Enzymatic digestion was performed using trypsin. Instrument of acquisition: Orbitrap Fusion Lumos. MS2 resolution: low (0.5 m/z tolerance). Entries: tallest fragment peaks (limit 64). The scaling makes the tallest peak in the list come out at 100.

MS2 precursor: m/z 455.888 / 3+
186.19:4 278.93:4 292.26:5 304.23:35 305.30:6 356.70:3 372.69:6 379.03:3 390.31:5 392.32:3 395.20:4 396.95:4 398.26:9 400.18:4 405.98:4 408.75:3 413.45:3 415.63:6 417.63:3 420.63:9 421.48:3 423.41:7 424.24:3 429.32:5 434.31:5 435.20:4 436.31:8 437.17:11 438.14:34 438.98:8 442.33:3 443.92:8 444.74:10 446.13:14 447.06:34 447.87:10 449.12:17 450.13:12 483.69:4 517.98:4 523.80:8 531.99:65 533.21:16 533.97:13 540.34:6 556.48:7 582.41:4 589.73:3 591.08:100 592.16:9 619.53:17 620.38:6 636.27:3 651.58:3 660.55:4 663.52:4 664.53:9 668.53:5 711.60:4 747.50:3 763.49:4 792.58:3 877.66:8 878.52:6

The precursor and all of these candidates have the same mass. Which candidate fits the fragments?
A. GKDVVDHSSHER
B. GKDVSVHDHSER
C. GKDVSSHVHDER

C; GKDVSSHVHDER. Matching the b and y ions to the spectrum gives 8 for A, 8 for B and 13 for C.

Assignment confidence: 99%
Identified fragments:
y10++	591.08
b10++	531.99
y2	304.23
y11+++	437.17
b11+++	398.26
y8++	483.69
b2	186.19
b4	400.18